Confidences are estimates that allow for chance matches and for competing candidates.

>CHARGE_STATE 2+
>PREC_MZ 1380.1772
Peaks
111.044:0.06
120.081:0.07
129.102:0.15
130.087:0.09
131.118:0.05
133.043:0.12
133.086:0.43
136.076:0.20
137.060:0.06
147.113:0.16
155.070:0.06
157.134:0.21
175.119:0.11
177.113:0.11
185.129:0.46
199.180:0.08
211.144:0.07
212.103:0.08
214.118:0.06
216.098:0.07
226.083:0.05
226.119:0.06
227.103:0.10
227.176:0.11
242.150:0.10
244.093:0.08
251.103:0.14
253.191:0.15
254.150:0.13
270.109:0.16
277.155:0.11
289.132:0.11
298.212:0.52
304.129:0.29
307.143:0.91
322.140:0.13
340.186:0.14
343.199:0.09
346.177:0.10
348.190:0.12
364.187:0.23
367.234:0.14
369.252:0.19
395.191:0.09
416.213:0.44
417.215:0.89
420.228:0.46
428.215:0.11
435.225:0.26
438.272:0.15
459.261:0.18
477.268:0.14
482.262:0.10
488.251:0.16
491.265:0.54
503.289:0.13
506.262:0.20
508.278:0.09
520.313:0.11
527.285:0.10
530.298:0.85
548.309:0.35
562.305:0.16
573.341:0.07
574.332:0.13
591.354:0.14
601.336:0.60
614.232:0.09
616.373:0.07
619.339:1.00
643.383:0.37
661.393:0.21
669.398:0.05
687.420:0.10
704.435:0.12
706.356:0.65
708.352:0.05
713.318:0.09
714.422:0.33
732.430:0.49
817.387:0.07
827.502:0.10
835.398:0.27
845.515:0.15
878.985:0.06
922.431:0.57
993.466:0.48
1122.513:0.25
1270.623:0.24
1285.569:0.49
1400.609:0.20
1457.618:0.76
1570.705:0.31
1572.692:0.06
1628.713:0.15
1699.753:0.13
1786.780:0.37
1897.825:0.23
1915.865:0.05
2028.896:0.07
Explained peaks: y1-H2O at 129.102 | y1-NH3 at 130.087 | imm. C(cam) at 133.043 | imm. Y at 136.076 | y1 at 147.113 | a2 at 157.134 | b2 at 185.129 | internal-LL-CO at 199.180 | internal-QS at 216.098 | internal-LL at 227.176 | internal-LQ at 242.150 | internal-SY at 251.103 | internal-YL at 277.155 | y2-H2O at 289.132 | b3 at 298.212 | internal-ASY-H2O at 304.129 | y2 at 307.143 | internal-ASY at 322.140 | internal-SYL-H2O at 346.177 | internal-SYL at 364.187 | b4 at 369.252 | y3 at 420.228 | internal-LASY at 435.225 | b5-H2O at 438.272 | internal-SYLL at 477.268 | y4 at 491.265 | y5 at 562.305 | a6 at 591.354 | b6-H2O at 601.336 | b6 at 619.339 | a7 at 704.435 | y7 at 706.356 | b7-H2O at 714.422 | b7 at 732.430 | y8-H2O at 817.387 | b8-H2O at 827.502 | y8 at 835.398 | b8 at 845.515 | y9 at 922.431 | y10 at 993.466 | y11 at 1122.513 | y12 at 1285.569 | y13 at 1400.609 | y14 at 1457.618 | y15 at 1570.705 | y16 at 1699.753 | y17 at 1786.780 | y18-NH3 at 1897.825
Top hit: ALLASYLLQSELGDYEASESGAALC(cam)K
Confidence: very high
Mods: carbamidomethylation on C25; Calculated monoisotopic mass: 2758.3371 Da; Precursor mass error: +1.0 ppm; Intensity explained: 63%; Bonds covered: 22 of 25; Measured neutral mass: 2758.340 Da; Cleavage: one end was not made by the enzyme

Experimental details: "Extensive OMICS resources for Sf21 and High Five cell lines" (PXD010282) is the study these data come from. Species listed for the study: Spodoptera frugiperda and Trichoplusia ni. Sample conditions: strain: Sf21; material: cells; extract: tryptic peptides, high pH reversed-phase prefractionated; method: MaxQuant Andromeda peak list, HCD FTMS. Enzyme used for proteolysis: trypsin. Fragment m/z values are singly charged equivalents where a charge could be assigned, and as recorded otherwise.